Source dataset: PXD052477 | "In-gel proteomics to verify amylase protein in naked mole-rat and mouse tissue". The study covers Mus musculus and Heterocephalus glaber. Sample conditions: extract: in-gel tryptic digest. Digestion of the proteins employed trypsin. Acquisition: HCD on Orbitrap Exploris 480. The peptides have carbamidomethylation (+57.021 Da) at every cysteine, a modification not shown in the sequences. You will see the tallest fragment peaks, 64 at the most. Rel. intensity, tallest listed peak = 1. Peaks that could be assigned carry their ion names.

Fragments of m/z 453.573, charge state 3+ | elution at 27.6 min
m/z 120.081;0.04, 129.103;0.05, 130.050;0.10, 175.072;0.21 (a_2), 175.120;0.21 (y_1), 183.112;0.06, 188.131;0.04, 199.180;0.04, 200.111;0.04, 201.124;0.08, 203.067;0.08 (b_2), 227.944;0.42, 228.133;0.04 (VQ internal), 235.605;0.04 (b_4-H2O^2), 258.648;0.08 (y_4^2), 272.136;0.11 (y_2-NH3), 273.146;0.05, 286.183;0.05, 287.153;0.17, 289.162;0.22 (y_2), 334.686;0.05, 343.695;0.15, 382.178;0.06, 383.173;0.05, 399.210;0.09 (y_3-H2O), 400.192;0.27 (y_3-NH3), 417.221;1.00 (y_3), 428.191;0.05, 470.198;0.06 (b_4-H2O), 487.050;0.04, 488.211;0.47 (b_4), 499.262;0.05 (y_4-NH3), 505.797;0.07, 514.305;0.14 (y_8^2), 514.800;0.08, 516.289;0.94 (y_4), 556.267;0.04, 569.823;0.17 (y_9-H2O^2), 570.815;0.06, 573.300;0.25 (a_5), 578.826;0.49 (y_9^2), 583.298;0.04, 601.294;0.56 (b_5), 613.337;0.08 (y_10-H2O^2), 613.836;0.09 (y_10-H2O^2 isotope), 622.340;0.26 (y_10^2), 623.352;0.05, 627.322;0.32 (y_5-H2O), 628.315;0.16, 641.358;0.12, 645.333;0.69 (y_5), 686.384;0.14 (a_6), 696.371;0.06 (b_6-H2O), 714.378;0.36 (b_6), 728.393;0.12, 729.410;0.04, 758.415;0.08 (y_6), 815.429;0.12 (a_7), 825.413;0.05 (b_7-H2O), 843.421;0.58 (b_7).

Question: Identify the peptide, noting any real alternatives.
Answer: DSERLLEVQNR (prob. 99%)